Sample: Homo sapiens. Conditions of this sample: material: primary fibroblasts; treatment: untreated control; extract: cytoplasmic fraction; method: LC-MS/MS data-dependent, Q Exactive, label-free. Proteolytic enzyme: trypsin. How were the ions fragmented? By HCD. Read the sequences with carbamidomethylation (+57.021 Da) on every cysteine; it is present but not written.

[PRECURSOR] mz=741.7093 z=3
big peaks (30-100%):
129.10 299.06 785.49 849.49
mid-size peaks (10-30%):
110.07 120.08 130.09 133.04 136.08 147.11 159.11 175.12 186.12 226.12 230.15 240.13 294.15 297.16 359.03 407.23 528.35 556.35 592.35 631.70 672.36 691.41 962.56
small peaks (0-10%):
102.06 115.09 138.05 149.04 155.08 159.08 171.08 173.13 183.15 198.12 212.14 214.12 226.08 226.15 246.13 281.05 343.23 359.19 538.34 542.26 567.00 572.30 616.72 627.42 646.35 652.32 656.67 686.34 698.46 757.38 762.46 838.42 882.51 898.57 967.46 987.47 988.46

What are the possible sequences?
TKENVNATENCISAVGKIM[Oxidation]K (confidence 0.99)

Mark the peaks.
* 147.11 = y1
* 294.15 = y2
* 407.23 = y3
* 592.35 = y5
* 691.41 = y6
* 762.46 = y7
* 849.49 = y8
* 230.15 = b2
* 359.19 = b3
* 572.30 = b5
* 686.34 = b6
* 757.38 = b7
* 987.47 = b9
* 129.10 = y1-H2O
* 130.09 = y1-NH3
* 343.23 = y3-CH4SO
* 528.35 = y5-CH4SO
* 627.42 = y6-CH4SO
* 698.46 = y7-CH4SO
* 785.49 = y8-CH4SO
* 898.57 = y9-CH4SO
* 212.14 = b2-H2O
* 542.26 = b10-H2O^2
* 102.06 = immonium E
* 133.04 = immonium C(cam)

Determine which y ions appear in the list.
y1, y2, y3, y5, y6, y7 and y8.

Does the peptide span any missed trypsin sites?
2 found, after K2 and K17.

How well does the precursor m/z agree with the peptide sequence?
The error is +1.2 ppm, given a calculated m/z of 741.7084.

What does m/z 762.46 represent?
What appears at m/z 762.46 is y7, namely the last 7 residues (AVGKIMK), charge 1+.